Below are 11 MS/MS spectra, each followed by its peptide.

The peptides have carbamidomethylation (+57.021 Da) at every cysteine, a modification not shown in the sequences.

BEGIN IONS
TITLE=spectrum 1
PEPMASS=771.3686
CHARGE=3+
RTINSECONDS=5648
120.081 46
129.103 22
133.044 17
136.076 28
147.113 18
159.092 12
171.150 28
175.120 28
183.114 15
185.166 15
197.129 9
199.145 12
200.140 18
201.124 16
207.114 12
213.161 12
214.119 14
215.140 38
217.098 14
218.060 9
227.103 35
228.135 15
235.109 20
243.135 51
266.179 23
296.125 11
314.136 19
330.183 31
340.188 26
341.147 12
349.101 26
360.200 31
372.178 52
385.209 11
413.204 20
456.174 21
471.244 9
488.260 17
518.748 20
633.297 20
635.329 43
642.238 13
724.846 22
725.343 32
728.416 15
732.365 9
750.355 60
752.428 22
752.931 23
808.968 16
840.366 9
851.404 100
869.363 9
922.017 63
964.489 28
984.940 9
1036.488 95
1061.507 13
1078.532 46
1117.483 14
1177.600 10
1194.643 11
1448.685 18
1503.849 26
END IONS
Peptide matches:
1. VVCGMLGFPSEVPVDSHYYR, 0.90
Explained intensity: 28%; From protein: Lysyl oxidase homolog 4 (LOXL4, Q96JB6); Order taken from the database: C3-F8, P9-V12, P13-V14, S16-Y19
Peak identities:
y1 175.120
y5 725.343
y6 840.366
y8 1036.488
y8²⁺ 518.748
y12 1448.685
y12²⁺ 724.846
b2 199.145
a2 171.150
int(PSE-H2O) 296.125
int(PSE) 314.136
int(CGM) 349.101
int(PSEV) 413.204
Imm-F 120.081
Imm-C(cam) 133.044
Imm-Y 136.076

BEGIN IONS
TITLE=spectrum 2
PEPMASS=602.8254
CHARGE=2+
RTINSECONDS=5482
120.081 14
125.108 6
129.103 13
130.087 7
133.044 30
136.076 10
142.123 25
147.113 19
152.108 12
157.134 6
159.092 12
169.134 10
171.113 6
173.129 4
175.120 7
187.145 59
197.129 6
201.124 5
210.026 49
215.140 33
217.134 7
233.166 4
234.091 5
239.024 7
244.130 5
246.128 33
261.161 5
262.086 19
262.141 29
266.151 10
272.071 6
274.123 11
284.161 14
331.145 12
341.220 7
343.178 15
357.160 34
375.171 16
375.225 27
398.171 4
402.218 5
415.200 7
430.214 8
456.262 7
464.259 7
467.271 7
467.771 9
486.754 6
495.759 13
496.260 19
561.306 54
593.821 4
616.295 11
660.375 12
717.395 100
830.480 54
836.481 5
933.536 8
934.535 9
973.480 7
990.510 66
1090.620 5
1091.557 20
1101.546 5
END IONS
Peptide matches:
1. LTCLGVWLDK, 0.99
Explained intensity: 71%; From protein: p21-activated protein kinase-interacting protein 1 (PAK1IP1, Q9NWT1); Order taken from the database: none
Peak identities:
y1 147.113
y2 262.141
y3 375.225
y4 561.306
y5 660.375
y6 717.395
y7 830.480
y8 990.510
y8²⁺ 495.759
y9 1091.557
b2 215.140
b3 375.171
y1-H2O 129.103
y1-NH3 130.087
y2-H2O 244.130
y8-NH3 973.480
y8-H2O²⁺ 486.754
b2-H2O 197.129
b3-H2O 357.160
a2 187.145
precursor-H2O²⁺ 593.821
int(LG) 171.113
int(TC-CO) 234.091
int(CL-CO) 246.128
int(TC) 262.086
int(CL) 274.123
int(CLG) 331.145
int(GVW) 343.178
int(WLD) 415.200
int(CLGV) 430.214
int(LGVW) 456.262
Imm-C(cam) 133.044
Imm-W 159.092

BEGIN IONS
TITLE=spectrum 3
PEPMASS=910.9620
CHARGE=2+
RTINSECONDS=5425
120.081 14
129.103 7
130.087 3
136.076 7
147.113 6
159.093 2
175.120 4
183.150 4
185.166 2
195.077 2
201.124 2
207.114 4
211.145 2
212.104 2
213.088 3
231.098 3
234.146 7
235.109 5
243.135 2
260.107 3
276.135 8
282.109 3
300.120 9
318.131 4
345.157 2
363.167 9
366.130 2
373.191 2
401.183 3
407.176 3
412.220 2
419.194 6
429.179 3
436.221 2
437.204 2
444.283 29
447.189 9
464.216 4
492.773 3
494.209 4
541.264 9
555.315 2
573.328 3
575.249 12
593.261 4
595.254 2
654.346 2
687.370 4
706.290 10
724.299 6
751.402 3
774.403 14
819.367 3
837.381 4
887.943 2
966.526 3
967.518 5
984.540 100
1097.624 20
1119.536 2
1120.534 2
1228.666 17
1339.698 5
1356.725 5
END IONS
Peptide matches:
1. ETSFQMLPISNEPISK, 0.99
Explained intensity: 87%; From protein: Leucine-rich repeat transmembrane protein FLRT3 (FLRT3, Q9NZU0); Order taken from the database: E1-T2, P8-I9, P13-I14
Peak identities:
y1 147.113
y2 234.146
y4 444.283
y5 573.328
y6 687.370
y7 774.403
y9 984.540
y9²⁺ 492.773
y10 1097.624
y11 1228.666
y12 1356.725
b2 231.098
b3 318.131
b5 593.261
b6 724.299
b7 837.381
y1-H2O 129.103
y1-NH3 130.087
y5-H2O 555.315
y9-H2O 966.526
y9-NH3 967.518
y12-NH3 1339.698
b2-H2O 213.088
b3-H2O 300.120
b4-H2O 447.189
b5-H2O 575.249
b6-H2O 706.290
b7-H2O 819.367
int(LP-CO) 183.150
int(IS) 201.124
int(SF-CO) 207.114
int(LP) 211.145
int(SF) 235.109
int(QM) 260.107
int(FQ) 276.135
int(SFQ-H2O) 345.157
int(SFQ) 363.167
int(QML) 373.191
int(FQM) 407.176
int(PISN) 412.220
int(TSFQ) 464.216
int(SFQM) 494.209
int(PISNE) 541.264
Imm-F 120.081

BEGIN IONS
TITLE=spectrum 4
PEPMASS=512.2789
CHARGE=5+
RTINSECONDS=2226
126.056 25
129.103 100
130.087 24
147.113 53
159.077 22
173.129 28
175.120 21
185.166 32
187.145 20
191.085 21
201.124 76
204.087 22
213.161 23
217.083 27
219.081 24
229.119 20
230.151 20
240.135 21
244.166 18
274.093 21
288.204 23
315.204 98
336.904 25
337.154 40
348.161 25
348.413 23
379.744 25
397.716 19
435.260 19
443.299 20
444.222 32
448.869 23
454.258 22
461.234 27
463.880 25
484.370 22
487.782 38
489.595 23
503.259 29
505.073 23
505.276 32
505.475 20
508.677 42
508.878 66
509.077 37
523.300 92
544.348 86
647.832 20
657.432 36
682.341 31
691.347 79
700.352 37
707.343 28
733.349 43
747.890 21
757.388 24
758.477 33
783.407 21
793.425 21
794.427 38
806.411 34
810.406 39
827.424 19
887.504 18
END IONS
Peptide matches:
1. EKENTNKRPSQSIASETLTKPAK, 0.90
Explained intensity: 54%; From protein: Isoform 3 of Ligand-dependent corepressor (LCOR, Q96JN0-3); Order taken from the database: E1-S12, S15-E16, P21-A22
Peak identities:
y1 147.113
y3 315.204
y4 443.299
y5 544.348
y6 657.432
y7 758.477
y7²⁺ 379.744
y9²⁺ 487.782
y10²⁺ 523.300
b12²⁺ 700.352
y1-H2O 129.103
y1-NH3 130.087
y2-NH3 201.124
y8-H2O²⁺ 435.260
b2-H2O 240.135
b11-H2O²⁺ 647.832
b12-H2O²⁺ 691.347
b13-H2O²⁺ 747.890
b14-H2O²⁺ 783.407
b15-NH3²⁺ 827.424
a2 230.151
precursor-H2O⁵⁺ 508.677
precursor-NH3⁵⁺ 508.878
int(AS) 159.077
int(SE) 217.083
precursor-NH3⁵⁺ M+1 509.077

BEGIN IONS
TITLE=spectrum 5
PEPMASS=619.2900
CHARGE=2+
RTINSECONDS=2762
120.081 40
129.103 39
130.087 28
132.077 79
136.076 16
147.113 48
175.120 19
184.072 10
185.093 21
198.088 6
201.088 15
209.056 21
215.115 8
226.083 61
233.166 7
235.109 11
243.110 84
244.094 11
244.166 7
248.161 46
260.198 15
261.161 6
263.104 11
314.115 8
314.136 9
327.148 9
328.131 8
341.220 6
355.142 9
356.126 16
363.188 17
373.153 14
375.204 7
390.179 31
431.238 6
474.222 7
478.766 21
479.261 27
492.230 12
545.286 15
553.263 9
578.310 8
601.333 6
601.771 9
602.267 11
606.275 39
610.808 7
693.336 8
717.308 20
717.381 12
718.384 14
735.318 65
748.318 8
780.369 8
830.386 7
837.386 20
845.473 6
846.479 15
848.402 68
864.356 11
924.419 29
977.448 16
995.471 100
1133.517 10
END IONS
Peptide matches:
1. NQFLENEDTK, 0.99
Explained intensity: 57%; From protein: Ankyrin repeat domain-containing protein 11 (ANKRD11, Q6UB99); Order taken from the database: N1-Q2
Peak identities:
y1 147.113
y2 248.161
y3 363.188
y4 492.230
y5 606.275
y6 735.318
y7 848.402
y8 995.471
b2 243.110
b3 390.179
y1-H2O 129.103
y1-NH3 130.087
y4-H2O 474.222
y6-H2O 717.308
y7-H2O 830.386
y9-H2O²⁺ 553.263
b2-NH3 226.083
b3-NH3 373.153
a2 215.115
int(FL-CO) 233.166
int(EN) 244.094
int(FL) 261.161
Imm-F 120.081

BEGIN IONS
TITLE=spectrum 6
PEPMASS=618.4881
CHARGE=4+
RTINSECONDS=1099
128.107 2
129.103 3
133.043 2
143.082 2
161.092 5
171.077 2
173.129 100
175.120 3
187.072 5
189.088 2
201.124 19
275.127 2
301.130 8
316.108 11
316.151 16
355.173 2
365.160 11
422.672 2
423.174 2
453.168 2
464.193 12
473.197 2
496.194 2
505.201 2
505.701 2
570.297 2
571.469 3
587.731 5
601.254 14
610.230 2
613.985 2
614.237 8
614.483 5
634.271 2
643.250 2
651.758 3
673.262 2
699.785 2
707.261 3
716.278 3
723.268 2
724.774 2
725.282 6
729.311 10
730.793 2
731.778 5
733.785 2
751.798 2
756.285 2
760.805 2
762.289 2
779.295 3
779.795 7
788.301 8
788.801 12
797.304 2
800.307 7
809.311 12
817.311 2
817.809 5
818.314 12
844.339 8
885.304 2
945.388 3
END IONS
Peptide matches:
1. STGHGGHCTNCQDNTDGAHCER, 0.99
Explained intensity: 36%; From protein: Laminin subunit gamma-1 (LAMC1, P11047); Order taken from the database: S1-T2, G3-H7, C8-T9, D13-N14, G17-A18
Peak identities:
y1 175.120
y3 464.193
y4 601.254
y4²⁺ 301.130
y6 729.311
y6²⁺ 365.160
y7 844.339
y7²⁺ 422.672
y8 945.388
y8²⁺ 473.197
y10²⁺ 587.731
y11²⁺ 651.758
y12²⁺ 731.778
y13²⁺ 788.801
y20⁴⁺ 571.469
b2 189.088
b7 634.271
b10²⁺ 505.201
b20³⁺ 723.268
y11-NH3²⁺ 643.250
y13-H2O²⁺ 779.795
b2-H2O 171.077
b10-H2O²⁺ 496.194
a2 161.092
precursor-H2O⁴⁺ 613.985
precursor-NH3⁴⁺ 614.237
Imm-C(cam) 133.043
b10²⁺ M+1 505.701
precursor-NH3⁴⁺ M+1 614.483

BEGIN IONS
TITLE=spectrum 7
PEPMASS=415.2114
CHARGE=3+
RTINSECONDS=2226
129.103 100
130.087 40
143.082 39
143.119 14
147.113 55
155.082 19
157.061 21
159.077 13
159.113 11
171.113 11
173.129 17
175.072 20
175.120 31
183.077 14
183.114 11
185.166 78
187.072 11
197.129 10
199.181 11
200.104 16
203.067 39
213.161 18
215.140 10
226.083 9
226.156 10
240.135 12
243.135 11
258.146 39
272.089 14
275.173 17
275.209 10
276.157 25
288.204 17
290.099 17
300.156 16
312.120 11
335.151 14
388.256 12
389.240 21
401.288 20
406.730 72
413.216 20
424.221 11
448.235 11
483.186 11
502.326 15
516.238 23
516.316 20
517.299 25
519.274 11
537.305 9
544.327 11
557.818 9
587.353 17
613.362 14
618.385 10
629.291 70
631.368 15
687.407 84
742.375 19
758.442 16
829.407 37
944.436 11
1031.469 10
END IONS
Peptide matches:
1. LVSDSLSEHEK, 0.99
Explained intensity: 41%; From protein: Zinc finger RNA-binding protein (ZFR, Q96KR1); Order taken from the database: L1-V2, S7-E8
Peak identities:
y1 147.113
y2 276.157
y3 413.216
y5 629.291
y6 742.375
y7 829.407
y8 944.436
y9 1031.469
y9²⁺ 516.238
b2 213.161
y1-H2O 129.103
y1-NH3 130.087
y2-H2O 258.146
a2 185.166
int(SDS-H2O) 272.089
int(SDS) 290.099
int(SEHE) 483.186

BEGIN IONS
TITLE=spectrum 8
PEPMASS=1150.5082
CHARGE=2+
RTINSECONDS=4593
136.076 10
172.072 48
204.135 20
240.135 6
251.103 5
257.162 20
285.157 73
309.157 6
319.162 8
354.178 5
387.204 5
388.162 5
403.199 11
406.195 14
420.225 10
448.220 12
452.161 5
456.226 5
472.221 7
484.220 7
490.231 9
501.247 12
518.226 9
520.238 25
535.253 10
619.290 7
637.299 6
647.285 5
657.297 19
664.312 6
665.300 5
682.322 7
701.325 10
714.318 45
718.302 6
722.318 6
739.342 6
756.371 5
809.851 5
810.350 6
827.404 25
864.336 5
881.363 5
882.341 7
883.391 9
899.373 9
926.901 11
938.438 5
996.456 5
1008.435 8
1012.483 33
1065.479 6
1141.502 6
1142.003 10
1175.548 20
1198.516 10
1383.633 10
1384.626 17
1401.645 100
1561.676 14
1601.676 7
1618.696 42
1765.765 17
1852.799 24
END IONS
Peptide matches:
1. GNLYSFGCPEYGQLGHNSDGK, 0.99
Explained intensity: 85%; From protein: Protein RCC2 (RCC2, Q9P258); Order taken from the database: G1-N2, P9-E10, G12-Q13, G20-K21
Peak identities:
y2 204.135
y3 319.162
y4 406.195
y5 520.238
y6 657.297
y7 714.318
y8 827.404
y10 1012.483
y11 1175.548
y13 1401.645
y13²⁺ 701.325
y14 1561.676
y15 1618.696
y15²⁺ 809.851
y16 1765.765
y16²⁺ 883.391
y17 1852.799
y17²⁺ 926.901
y18²⁺ 1008.435
b2 172.072
b3 285.157
b4 448.220
b5 535.253
b6 682.322
b7 739.342
b8 899.373
y9-NH3 938.438
y13-H2O 1383.633
y13-NH3 1384.626
y15-NH3 1601.676
b5-NH3 518.226
b6-H2O 664.312
b6-NH3 665.300
b7-NH3 722.318
b8-H2O 881.363
b8-NH3 882.341
a3 257.162
a4 420.225
precursor-H2O²⁺ 1141.502
precursor-NH3²⁺ 1142.003
int(YS) 251.103
int(SFGC) 452.161
Imm-Y 136.076
y15²⁺ M+1 810.350

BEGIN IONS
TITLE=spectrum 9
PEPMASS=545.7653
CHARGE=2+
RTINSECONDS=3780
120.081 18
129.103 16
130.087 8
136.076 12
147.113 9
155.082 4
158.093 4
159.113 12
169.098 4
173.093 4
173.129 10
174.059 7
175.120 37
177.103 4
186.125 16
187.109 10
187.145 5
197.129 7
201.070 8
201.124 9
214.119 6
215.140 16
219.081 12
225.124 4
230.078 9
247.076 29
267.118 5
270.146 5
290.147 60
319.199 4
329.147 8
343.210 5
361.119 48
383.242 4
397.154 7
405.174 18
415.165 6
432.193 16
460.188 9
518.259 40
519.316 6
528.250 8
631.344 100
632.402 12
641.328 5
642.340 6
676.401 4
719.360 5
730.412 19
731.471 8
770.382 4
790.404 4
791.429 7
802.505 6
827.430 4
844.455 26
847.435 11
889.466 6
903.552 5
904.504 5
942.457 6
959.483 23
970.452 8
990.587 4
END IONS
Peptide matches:
1. MDNVLIDDR, 0.99
Explained intensity: 61%; From protein: Peptidyl-prolyl cis-trans isomerase-like 4 (PPIL4, Q8WUA2); Order taken from the database: none
Peak identities:
y1 175.120
y2 290.147
y3 405.174
y4 518.259
y5 631.344
y6 730.412
y7 844.455
y8 959.483
b2 247.076
b3 361.119
b4 460.188
y1-NH3 158.093
y7-NH3 827.430
y8-NH3 942.457
a2 219.081
a4 432.193
int(NV-CO) 186.125
int(NV) 214.119
int(DN) 230.078
int(DNV) 329.147

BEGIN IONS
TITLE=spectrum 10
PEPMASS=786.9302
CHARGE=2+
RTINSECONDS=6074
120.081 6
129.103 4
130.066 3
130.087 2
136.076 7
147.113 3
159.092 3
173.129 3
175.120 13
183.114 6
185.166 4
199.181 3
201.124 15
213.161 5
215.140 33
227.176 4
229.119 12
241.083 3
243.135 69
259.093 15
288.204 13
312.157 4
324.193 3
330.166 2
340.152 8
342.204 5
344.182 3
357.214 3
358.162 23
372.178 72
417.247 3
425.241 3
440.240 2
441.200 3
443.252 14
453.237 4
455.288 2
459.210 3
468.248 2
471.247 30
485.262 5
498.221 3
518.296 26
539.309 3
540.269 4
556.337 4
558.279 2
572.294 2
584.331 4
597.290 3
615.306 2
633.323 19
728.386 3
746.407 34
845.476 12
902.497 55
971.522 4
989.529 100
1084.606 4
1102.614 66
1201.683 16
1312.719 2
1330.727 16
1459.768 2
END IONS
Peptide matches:
1. IEEVLSGVLDTELR, 0.99
Explained intensity: 91%; From protein: Protein SON (SON, P18583); Order taken from the database: none
Peak identities:
y1 175.120
y2 288.204
y3 417.247
y4 518.296
y5 633.323
y6 746.407
y7 845.476
y8 902.497
y9 989.529
y10 1102.614
y11 1201.683
y12 1330.727
y13 1459.768
b2 243.135
b3 372.178
b4 471.247
b5 584.331
b7 728.386
y5-H2O 615.306
y9-H2O 971.522
y10-H2O 1084.606
y12-H2O 1312.719
b4-H2O 453.237
a2 215.140
a3 344.182
a4 443.252
a5 556.337
int(LS-CO) 173.129
int(LS-H2O) 183.114
int(VL-CO) 185.166
int(LS) 201.124
int(VL) 213.161
int(EV) 229.119
int(EE-H2O) 241.083
int(EE) 259.093
int(LDT-H2O) 312.157
int(EVL-H2O) 324.193
int(LDT) 330.166
int(EEV-H2O) 340.152
int(EVL) 342.204
int(VLSG) 357.214
int(EEV) 358.162
int(LDTE) 459.210

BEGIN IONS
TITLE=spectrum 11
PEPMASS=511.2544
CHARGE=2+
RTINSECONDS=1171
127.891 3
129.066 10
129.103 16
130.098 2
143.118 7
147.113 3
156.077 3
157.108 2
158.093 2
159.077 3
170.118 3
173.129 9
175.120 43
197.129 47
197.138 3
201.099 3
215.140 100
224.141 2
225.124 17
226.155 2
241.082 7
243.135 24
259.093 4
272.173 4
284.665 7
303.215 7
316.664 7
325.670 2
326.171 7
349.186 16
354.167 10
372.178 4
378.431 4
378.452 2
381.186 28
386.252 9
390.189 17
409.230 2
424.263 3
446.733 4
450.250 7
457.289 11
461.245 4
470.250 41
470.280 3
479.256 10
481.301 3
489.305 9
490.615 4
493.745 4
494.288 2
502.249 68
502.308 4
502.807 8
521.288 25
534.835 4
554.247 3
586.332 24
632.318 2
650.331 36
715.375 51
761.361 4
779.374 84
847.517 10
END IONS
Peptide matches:
1. EIEEAM(+15.99)KR, 0.99
Explained intensity: 70%; From protein: Serine/arginine-rich splicing factor 11 (SRSF11, Q05519); Order taken from the database: none
Peak identities:
y1 175.120
y2 303.215
y3 450.250
y4 521.288
y5 650.331
y5²⁺ 325.670
y6 779.374
y6²⁺ 390.189
y7²⁺ 446.733
b2 243.135
b3 372.178
y1-H2O 157.108
y1-NH3 158.093
y3-CH4SO 386.252
y4-CH4SO 457.289
y5-CH4SO 586.332
y5-H2O 632.318
y5-H2O²⁺ 316.664
y6-CH4SO 715.375
y6-H2O 761.361
y6-H2O²⁺ 381.186
b2-H2O 225.124
b3-H2O 354.167
b5-H2O 554.247
a2 215.140
precursor-CH4SO²⁺ 479.256
precursor-H2O²⁺ 502.249
int(EE-H2O) 241.082
int(EE) 259.093

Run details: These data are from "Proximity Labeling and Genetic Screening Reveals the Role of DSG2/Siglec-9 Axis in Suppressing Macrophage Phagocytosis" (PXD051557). The origin of the sample is Homo sapiens. Experimental condition: strain: A375 melanoma cell line; material: cells; extract: streptavidin enrichment of biotinylated proteins. Proteolytic enzyme: trypsin. MS/MS on Q Exactive, fragmentation by HCD.